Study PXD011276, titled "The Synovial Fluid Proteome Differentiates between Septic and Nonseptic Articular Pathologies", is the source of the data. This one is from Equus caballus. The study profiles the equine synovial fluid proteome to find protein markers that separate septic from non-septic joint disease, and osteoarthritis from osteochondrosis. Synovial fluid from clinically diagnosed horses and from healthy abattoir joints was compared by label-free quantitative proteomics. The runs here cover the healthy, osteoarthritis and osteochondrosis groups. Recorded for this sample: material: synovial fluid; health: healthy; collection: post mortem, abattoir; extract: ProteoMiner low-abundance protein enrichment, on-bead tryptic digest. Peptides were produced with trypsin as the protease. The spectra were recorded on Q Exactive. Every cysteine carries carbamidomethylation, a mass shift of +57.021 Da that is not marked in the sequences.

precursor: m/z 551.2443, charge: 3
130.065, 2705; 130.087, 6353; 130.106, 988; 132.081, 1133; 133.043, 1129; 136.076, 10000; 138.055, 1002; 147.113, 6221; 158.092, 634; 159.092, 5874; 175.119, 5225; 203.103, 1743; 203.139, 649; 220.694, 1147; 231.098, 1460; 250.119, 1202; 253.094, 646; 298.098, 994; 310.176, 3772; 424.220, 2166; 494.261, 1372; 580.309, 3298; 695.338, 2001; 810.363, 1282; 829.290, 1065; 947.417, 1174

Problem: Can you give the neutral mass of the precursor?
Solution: 1650.711 Da, i.e. (m/z − 1.00728) × 3.

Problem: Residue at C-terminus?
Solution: K, that is, lysine.

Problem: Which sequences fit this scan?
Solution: KTEWCHDN(deam)GVNYK
Conf.: very high

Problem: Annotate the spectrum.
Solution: y1 (147.11), y2 (310.18), y3 (424.22), y5 (580.31), y6 (695.34), y7 (810.36), y8 (947.42), y1-17 (130.09), TE-28 internal (203.10), TE internal (231.10), HD internal (253.09), CH internal (298.10), immonium C(cam) (133.04), immonium Y (136.08), immonium W (159.09)

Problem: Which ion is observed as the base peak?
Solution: m/z 136.076 is immonium Y: the immonium ion of tyrosine.

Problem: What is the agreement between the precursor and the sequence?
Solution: Since the calculated m/z is 551.2438, the error works out to +0.9 ppm.